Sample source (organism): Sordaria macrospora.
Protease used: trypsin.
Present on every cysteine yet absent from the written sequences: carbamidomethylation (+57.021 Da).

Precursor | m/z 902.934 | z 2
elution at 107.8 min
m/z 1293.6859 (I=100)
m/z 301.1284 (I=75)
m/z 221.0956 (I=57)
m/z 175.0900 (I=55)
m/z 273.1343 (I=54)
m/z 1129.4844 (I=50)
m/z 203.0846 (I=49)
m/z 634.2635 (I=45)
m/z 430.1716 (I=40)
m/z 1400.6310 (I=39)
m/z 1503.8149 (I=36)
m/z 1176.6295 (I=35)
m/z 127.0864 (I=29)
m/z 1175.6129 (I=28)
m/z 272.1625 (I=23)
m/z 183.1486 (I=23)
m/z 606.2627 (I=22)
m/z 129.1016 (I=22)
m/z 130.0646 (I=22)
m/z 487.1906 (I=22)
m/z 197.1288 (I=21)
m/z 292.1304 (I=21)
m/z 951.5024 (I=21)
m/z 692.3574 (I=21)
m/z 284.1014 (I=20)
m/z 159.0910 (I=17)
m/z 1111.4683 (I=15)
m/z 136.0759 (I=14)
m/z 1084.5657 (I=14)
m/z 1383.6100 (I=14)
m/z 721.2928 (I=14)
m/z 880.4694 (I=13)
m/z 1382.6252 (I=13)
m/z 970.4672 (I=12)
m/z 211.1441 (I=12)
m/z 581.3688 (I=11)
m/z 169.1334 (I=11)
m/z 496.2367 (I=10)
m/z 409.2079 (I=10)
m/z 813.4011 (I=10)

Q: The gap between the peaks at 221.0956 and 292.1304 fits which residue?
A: They sit 71.0348 apart, and that matches alanine (A) (residue mass 71.0371).

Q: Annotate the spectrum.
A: 221.0956 (y2), 292.1304 (y3), 1084.5657 (y11), 301.1284 (b2), 430.1716 (b3), 487.1906 (b4), 634.2635 (b5), 721.2928 (b6), 1129.4844 (b10), 1400.6310 (b13), 203.0846 (y2-H2O), 284.1014 (b2-NH3), 1111.4683 (b10-H2O), 1382.6252 (b13-H2O), 1383.6100 (b13-NH3), 273.1343 (a2), 606.2627 (a5), 169.1334 (internal-PV-CO), 197.1288 (internal-PV), 409.2079 (internal-PDPV), 159.0910 (imm W)

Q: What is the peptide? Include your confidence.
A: NWEGFSPDPVLTGIAMA - very high

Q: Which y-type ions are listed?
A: y2, y3 and y11.

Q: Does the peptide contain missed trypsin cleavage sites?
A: No missed sites.

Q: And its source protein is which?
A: Beta-glucosidase cel3A (SMACR_04515, A0A8S8ZR20), residues 171 to 187.